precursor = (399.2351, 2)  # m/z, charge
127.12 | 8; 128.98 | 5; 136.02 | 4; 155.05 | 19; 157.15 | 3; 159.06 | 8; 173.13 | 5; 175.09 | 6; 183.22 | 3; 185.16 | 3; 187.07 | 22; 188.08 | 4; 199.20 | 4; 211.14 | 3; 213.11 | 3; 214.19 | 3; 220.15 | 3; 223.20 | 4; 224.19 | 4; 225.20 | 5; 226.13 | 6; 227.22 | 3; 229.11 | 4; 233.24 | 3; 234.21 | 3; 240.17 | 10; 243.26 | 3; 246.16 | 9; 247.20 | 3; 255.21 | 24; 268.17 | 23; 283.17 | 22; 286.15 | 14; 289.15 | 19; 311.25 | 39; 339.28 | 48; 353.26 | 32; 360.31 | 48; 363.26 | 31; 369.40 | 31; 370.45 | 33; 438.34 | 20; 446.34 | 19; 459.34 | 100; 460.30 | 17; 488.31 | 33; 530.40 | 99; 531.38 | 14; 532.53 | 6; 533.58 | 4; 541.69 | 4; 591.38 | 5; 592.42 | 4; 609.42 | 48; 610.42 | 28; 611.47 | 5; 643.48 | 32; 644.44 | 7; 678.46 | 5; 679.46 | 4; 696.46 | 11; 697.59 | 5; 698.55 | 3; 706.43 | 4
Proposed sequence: GPLAVNAR
Reliability: almost certain
Elemental formula: C34H60N12O10
Theoretical neutral mass: 796.4555 Da
Precursor error: +0.1 ppm
Cleavages seen: 5 of 7
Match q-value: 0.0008
Observed mass: 796.456 Da
Peak assignments:
246.16,y2
360.31,y3
459.34,y4
530.40,y5
643.48,y6
155.05,b2
268.17,b3
339.28,b4
438.34,b5
157.15,y1-H2O
127.12,a2
240.17,a3
460.30,y4 13C
531.38,y5 13C
644.44,y6 13C

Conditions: Sample organism: Arabidopsis thaliana. The proteins underwent trypsin digestion. Instrument of acquisition: LTQ Orbitrap Velos. Expect fragment mass errors of up to 0.5 m/z.